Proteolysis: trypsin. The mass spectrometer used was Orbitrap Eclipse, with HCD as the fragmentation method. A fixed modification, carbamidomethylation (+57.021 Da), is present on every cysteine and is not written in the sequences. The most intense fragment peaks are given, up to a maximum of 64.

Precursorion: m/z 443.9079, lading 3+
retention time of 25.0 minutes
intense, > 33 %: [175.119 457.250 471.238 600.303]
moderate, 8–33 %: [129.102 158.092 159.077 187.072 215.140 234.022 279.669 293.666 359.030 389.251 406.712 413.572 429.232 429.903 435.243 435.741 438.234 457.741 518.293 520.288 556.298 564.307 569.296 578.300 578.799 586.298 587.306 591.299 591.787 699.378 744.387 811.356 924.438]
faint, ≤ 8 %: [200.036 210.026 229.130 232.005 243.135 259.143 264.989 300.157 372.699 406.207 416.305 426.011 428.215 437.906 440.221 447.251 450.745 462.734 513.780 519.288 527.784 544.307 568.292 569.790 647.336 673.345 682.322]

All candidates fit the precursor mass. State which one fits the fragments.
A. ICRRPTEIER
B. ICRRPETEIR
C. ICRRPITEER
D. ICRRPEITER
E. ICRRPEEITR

Option E.

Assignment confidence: 99%
Peak labels:
m/z 175.12: y1
m/z 389.25: y3
m/z 518.29: y4
m/z 647.34: y5
m/z 744.39: y6
m/z 372.70: y6²⁺
m/z 450.75: y7²⁺
m/z 293.67: b4²⁺
m/z 406.71: b6²⁺
m/z 471.24: b7²⁺
m/z 527.78: b8²⁺
m/z 578.30: b9²⁺
m/z 158.09: y1-NH3
m/z 259.14: y2-NH3
m/z 520.29: y8-NH3²⁺
m/z 600.30: y9-NH3²⁺
m/z 569.30: b4-NH3
m/z 924.44: b7-NH3
m/z 569.79: b9-NH3²⁺
m/z 437.91: parent-H2O³⁺
m/z 438.23: parent-NH3³⁺
m/z 215.14: int IT
m/z 243.14: int EI
m/z 578.80: b9²⁺+i